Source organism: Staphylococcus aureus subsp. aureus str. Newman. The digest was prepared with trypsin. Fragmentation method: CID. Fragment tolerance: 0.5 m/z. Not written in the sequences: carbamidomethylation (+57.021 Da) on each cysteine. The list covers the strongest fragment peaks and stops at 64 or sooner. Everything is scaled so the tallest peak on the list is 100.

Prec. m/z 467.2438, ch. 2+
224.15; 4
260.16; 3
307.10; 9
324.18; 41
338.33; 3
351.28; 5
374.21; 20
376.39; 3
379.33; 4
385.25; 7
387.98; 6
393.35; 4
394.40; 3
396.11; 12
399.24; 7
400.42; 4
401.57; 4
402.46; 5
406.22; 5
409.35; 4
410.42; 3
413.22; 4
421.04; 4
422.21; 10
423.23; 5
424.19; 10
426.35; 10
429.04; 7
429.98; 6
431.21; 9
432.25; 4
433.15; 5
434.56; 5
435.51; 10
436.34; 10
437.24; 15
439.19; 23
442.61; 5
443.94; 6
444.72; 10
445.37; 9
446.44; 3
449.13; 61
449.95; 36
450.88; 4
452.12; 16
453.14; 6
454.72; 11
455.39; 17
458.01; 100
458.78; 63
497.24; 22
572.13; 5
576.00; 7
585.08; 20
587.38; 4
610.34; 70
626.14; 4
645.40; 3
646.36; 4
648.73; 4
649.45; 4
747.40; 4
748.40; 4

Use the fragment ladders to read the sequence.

Converting the precursor at m/z 467.2438 (2+) to neutral mass gives 932.473 Da.

y series from the C-terminal end, starting value H2O + H+ (19.018):
y(n) 426.35: +407.33 = unidentified residues
y(n) 497.24: +70.89 = A
y(n) 610.34: +113.10 = L/I
y(n) 747.40: +137.06 = H
Step from the last y ion to MH+: 186.08 = W

b fragments, read from the N-terminus, starting with one proton (1.007):
b2 324.18: +323.17 = a gap that fits C(+57.02) + Y, or H + W (order open)
b3 437.24: +113.06 = L/I
b5 645.40: +208.16 = a gap that fits A + H (order open)
Beyond the last b ion, up to the whole peptide (MH+, less water): 270.07 = a gap that fits N + R (order open)

Joining the ladders at b 645.40 and y 426.35: 137.26 = H

From these steps alone: WHLAH<gap 270.07>. Read L as L or I.

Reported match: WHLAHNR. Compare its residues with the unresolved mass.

Gap 270.07 -> NR (270.144)
Whole peptide: calculated 932.473 Da, measured 932.473.

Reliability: 0.99
Peak identities:
mz,ion
307.10,b2-17
324.18,b2
374.21,y6^2+
426.35,y3
437.24,b3
458.01,prec-18^2+
497.24,y4
610.34,y5
645.40,b5
747.40,y6